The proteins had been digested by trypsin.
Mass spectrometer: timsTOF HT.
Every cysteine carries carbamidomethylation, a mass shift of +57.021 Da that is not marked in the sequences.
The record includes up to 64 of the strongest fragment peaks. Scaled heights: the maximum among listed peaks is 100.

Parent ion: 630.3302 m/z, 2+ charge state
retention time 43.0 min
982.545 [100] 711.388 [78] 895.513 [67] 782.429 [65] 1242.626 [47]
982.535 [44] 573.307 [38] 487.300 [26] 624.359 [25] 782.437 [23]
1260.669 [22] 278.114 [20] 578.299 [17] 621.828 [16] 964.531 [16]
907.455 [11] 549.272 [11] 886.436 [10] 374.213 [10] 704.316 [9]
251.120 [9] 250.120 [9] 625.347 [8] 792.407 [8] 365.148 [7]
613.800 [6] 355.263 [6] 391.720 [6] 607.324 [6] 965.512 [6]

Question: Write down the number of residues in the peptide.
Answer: Length: 11 residues.

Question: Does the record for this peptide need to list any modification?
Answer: No, nothing to report.

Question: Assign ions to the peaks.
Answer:
* 250.120 = a2
* 278.114 = b2
* 365.148 = b3
* 374.213 = y3
* 391.720 = y7++
* 487.300 = y4
* 549.272 = b5
* 573.307 = y10++
* 607.324 = y5-NH3
* 624.359 = y5
* 711.388 = y6
* 782.429 = y7
* 886.436 = b8
* 895.513 = y8
* 964.531 = y9-H2O
* 965.512 = y9-NH3
* 982.545 = y9

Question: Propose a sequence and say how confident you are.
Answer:
- NYSLASHLAQR - high, 99%

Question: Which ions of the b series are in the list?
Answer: b2, b3, b5 and b8.

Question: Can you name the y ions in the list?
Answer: y3, y4, y5, y6, y7, y8, y9 and y10.

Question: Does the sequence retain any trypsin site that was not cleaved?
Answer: No missed sites.

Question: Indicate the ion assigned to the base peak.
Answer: The peak at m/z 982.545 is y9: the last 9 residues (SLASHLAQR), charge 1+.